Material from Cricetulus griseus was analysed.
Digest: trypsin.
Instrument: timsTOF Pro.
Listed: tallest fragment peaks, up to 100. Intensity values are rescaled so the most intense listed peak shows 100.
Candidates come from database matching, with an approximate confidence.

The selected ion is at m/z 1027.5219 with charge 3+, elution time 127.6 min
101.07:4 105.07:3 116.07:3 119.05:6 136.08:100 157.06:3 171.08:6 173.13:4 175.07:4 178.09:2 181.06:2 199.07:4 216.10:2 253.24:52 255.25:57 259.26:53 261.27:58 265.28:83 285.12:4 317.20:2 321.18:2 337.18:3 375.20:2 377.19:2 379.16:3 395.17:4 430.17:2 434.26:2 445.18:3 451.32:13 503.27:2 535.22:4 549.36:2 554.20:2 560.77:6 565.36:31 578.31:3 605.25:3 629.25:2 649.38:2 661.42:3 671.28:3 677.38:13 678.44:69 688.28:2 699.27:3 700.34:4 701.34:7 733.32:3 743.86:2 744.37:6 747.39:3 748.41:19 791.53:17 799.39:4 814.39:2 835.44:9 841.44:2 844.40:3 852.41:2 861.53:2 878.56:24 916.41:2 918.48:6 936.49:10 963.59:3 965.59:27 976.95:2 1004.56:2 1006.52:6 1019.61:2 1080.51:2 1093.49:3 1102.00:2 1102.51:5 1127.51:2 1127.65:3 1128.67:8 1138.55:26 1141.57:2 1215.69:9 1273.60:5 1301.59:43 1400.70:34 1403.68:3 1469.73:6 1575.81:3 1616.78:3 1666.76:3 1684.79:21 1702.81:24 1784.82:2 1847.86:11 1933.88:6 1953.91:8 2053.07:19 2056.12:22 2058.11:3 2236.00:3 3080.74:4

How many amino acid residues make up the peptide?
It contains 23 residues.

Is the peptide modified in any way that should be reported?
Yes, the peptide is modified: a TMTpro tag on the N-terminus and a TMTpro tag on K23.

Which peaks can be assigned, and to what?
451.32 [y1] | 565.36 [y2] | 678.44 [y3] | 791.53 [y4] | 878.56 [y5] | 965.59 [y6] | 1128.67 [y7] | 1215.69 [y8] | 434.26 [b1] | 578.31 [b3] | 677.38 [b4] | 748.41 [b5] | 835.44 [b6] | 936.49 [b7] | 1138.55 [b9] | 1400.70 [b11] | 1702.81 [b14] | 661.42 [y3-NH3] | 861.53 [y5-NH3] | 918.48 [b7-H2O] | 1684.79 [b14-H2O] | 1847.86 [b15-H2O] | 216.10 [SQ internal] | 379.16 [QSY internal] | 101.07 [Q immonium] | 136.08 [Y immonium]

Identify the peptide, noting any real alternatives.
[TMTpro]-EGSVASTSDYVSQSYSYSSILNK[TMTpro] (0.99)

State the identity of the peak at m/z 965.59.
The signal at m/z 965.59 corresponds to y6, namely the last 6 residues (SSILNK), charge 1+.